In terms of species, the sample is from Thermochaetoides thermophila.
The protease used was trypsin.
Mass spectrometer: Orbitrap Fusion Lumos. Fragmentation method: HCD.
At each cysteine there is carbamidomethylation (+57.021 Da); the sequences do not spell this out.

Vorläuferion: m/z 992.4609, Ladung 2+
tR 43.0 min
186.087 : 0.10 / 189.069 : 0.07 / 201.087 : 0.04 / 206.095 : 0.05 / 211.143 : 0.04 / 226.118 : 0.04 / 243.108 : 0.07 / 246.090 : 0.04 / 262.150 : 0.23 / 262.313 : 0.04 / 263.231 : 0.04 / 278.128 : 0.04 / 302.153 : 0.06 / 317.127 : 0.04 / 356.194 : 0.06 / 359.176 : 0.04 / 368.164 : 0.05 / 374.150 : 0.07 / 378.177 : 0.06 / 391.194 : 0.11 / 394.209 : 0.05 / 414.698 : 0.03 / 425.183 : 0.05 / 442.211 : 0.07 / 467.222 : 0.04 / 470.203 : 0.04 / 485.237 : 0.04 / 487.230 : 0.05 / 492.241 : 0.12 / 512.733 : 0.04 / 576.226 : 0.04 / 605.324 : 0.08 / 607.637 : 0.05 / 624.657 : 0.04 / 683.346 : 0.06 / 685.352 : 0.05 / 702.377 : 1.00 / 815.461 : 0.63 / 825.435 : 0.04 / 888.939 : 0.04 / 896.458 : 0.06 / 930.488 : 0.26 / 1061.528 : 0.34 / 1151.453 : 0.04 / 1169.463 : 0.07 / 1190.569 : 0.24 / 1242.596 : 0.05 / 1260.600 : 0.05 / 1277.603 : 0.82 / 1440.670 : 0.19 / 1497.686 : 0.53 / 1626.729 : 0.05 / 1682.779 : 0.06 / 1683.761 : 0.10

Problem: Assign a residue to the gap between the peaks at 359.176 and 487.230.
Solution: Taking the difference yields 128.054, in agreement with glutamine (Q), residue mass 128.059.

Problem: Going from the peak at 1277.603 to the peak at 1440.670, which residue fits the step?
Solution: The interval measures 163.067 and matches tyrosine (Y), residue mass 163.063.

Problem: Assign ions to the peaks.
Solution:
y2: 262.150
y3: 391.194
y4: 492.241
y5: 605.324
y6: 702.377
y7: 815.461
y8: 930.488
y9: 1061.528
y10: 1190.569
y11: 1277.603
y12: 1440.670
y13: 1497.686
y15: 1682.779
b3: 302.153
b4: 359.176
b5: 487.230
b11: 1169.463
y6-NH3: 685.352
b5-NH3: 470.203
b11-H2O: 1151.453
GQ internal: 186.087
GM internal: 189.069
LP internal: 211.143
GQG internal: 243.108
GMG internal: 246.090
MGQ internal: 317.127
GMGQ internal: 374.150

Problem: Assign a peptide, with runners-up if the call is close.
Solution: LGMGQGYSEMDLPLTESR
Chance of being right: 99%
Not ruled out: -

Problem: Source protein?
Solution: Phospholipid-transporting ATPase (CTHT_0024690, G0S5L6, Chaetomium thermophilum), residues 175 to 192.

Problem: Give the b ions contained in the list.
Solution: b3, b4, b5 and b11.

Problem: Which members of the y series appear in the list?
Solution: y2, y3, y4, y5, y6, y7, y8, y9, y10, y11, y12, y13 and y15.